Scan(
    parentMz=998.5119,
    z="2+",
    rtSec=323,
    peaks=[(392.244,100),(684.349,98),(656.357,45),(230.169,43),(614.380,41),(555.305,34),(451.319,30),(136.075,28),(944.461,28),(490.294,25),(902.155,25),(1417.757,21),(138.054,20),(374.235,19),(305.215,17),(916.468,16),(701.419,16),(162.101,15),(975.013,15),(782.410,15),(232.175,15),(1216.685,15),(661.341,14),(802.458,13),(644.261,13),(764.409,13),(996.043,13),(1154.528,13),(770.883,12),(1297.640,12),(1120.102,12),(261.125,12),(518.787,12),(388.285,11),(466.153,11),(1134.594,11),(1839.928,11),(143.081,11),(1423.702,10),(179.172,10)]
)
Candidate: [TMTpro]-SYEPYYSTSYK[TMTpro] (high)
Modifications: a TMTpro tag on the N-terminus and a TMTpro tag on K11
Calculated monoisotopic mass: 1995.0123 Da
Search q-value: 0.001
From protein: Neurofilament light polypeptide (NEFL, P07196)
Cleavage: one end was not made by the enzyme
Residues the ladder does not order: P4-Y5, Y6-S7
Explained peaks:
- imm(Y), 136.08
- whole tag, 305.22
- b1, 392.24
- y1, 451.32
- b2, 555.31
- y2, 614.38
- a3, 656.36
- b3, 684.35
- y3, 701.42
- y4, 802.46
- a5, 916.47
- b5, 944.46
- y9-H2O, 1423.70

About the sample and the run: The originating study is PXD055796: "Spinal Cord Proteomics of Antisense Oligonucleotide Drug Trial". The analysed material came from Homo sapiens. Experimental condition: run type: fraction series; material: spinal cord tissue; extract: high-pH reversed-phase peptide fraction; fraction: 87. Cleaved with trypsin. Which instrument and fragmentation? Orbitrap Astral and HCD.